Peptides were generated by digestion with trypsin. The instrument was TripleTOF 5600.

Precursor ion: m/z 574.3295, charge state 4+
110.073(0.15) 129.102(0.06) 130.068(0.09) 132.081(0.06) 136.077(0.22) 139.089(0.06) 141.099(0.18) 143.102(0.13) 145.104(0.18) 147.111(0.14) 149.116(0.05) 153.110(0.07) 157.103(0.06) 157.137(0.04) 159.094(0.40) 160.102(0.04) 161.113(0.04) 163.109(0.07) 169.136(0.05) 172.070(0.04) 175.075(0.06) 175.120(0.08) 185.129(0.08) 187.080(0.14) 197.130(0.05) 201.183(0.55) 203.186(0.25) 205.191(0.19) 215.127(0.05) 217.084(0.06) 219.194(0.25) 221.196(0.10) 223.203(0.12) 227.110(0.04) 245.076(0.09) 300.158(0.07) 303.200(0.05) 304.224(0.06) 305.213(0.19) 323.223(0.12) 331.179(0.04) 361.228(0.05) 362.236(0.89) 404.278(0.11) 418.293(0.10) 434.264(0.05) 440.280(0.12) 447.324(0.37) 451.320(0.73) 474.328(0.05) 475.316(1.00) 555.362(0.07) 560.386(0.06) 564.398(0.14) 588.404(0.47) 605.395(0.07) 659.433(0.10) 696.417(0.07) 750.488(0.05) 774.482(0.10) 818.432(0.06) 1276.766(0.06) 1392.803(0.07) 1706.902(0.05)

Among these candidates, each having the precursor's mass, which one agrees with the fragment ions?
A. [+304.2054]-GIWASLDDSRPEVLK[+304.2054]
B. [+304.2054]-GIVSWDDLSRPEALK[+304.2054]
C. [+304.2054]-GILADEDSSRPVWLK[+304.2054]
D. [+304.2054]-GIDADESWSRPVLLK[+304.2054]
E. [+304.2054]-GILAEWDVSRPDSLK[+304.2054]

C, namely [+304.2054]-GILADEDSSRPVWLK[+304.2054]. How many b and y ions does each candidate match? 4 for A, 4 for B, 10 for C, 4 for D and 8 for E.

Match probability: 0.99
What each peak is:
b2	475.316
b1	362.236
y1	451.320
b3	588.404
imm. W	159.094
a2	447.324
cleaved tag	305.213
y2	564.398
b4	659.433
int(DE)	245.076
int(LA)	185.129
y8	1276.766
int(DE-CO)	217.084
y11²⁺	818.432
y3	750.488
y12	1706.902
int(PV)	197.130